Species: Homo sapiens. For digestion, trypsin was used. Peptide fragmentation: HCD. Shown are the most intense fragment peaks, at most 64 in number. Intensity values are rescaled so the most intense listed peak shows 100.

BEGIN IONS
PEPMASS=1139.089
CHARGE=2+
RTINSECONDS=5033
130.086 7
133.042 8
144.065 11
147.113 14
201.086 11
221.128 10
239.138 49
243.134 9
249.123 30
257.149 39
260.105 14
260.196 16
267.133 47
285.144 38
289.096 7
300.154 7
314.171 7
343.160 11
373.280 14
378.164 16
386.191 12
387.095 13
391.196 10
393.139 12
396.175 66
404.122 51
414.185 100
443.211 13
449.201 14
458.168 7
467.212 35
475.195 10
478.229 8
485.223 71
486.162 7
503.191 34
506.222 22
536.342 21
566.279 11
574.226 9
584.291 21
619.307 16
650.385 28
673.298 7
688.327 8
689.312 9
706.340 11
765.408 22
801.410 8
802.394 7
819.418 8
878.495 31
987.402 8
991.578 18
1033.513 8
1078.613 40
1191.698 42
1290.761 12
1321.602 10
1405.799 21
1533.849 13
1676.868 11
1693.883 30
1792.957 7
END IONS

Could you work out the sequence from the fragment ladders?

The uncharged mass of the precursor at m/z 1139.089 (2+) is 2276.163 Da.

y ladder from the C-terminus, baseline water + proton = 19.018:
y1 147.113: +128.095 = K
y2 260.196: +113.083 = L/I
y3 373.280: +113.084 = L/I
y4 536.342: +163.062 = Y
y5 650.385: +114.043 = N
y6 765.408: +115.023 = D
y7 878.495: +113.087 = L/I
y8 991.578: +113.083 = L/I
y9 1078.613: +87.035 = S
y10 1191.698: +113.085 = L/I
y11 1290.761: +99.063 = V
y12 1405.799: +115.038 = D
y13 1533.849: +128.050 = Q
y14 1693.883: +160.034 = C(+57.02)
y15 1792.957: +99.074 = V
Final y -> MH+: 484.21 = a gap that this step does not resolve

b series, read from the N-terminus, starting from a proton (1.007):
b2 285.144: +284.137 = maybe F + H; order not shown
b3 414.185: +129.041 = E
b4 485.223: +71.038 = A
b5 584.291: +99.068 = V
b? 987.402: +403.111 = a gap that this step does not resolve

These steps get as far as <284.137>EAVC(+57.02)QDVLSLLDNYLLK, leaving the gaps open. L stands for leucine or isoleucine, which have the same mass.

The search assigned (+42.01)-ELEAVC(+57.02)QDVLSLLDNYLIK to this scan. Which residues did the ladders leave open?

284.137: (+42.01)-EL, 284.137 by calculation
The peptide's calculated mass is 2276.161 Da.

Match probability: 0.99
Peak assignments: 130.09 is y1-NH3 | 133.04 is imm(C(cam)) | 144.07 is a1 | 147.11 is y1 | 201.09 is int(EA) | 243.13 is int(LE) | 257.15 is a2 | 260.11 is int(VC(+57.02)) | 260.20 is y2 | 267.13 is b2-H2O | 285.14 is b2 | 289.10 is int(C(+57.02)Q) | 300.15 is int(EAV) | 314.17 is int(LEA) | 343.16 is int(QDV) | 373.28 is y3 | 386.19 is a3 | 391.20 is int(NYL) | 393.14 is int(DNY) | 396.18 is b3-H2O | 404.12 is int(C(+57.02)QD) | 414.19 is b3 | 467.21 is b4-H2O | 485.22 is b4 | 503.19 is int(VC(+57.02)QD) | 506.22 is int(LDNY) | 536.34 is y4 | 566.28 is b5-H2O | 584.29 is b5 | 650.39 is y5 | 765.41 is y6 | 878.50 is y7 | 987.40 is b8 | 991.58 is y8 | 1078.61 is y9 | 1191.70 is y10 | 1290.76 is y11 | 1405.80 is y12 | 1533.85 is y13 | 1693.88 is y14 | 1792.96 is y15